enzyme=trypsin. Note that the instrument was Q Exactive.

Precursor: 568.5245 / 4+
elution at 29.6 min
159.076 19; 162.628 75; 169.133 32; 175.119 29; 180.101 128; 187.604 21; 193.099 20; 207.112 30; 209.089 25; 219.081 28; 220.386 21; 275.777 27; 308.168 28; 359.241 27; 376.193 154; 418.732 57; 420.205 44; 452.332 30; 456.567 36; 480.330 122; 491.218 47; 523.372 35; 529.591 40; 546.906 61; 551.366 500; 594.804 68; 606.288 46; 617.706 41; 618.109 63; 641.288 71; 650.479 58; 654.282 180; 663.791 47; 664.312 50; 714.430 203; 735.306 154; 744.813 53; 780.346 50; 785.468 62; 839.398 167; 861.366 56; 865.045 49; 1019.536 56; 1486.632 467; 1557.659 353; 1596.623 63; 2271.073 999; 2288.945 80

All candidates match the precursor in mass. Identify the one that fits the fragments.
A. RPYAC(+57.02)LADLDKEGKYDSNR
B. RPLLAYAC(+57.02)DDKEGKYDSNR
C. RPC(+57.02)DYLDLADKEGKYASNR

B
The b and y ion matches total 7 for A, 14 for B and 2 for C.

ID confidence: near certain, 99%
Peak identities: y1 (175.119), y3 (376.193), y7++ (420.205), a4 (452.332), b4 (480.330), y4 (491.218), a5 (523.372), b5 (551.366), y10++ (606.288), y5 (654.282), y11++ (663.791), b6 (714.430), y12-NH3++ (735.306), b7 (785.468), y7 (839.398), y12 (1486.632), y13 (1557.659), p (2271.073)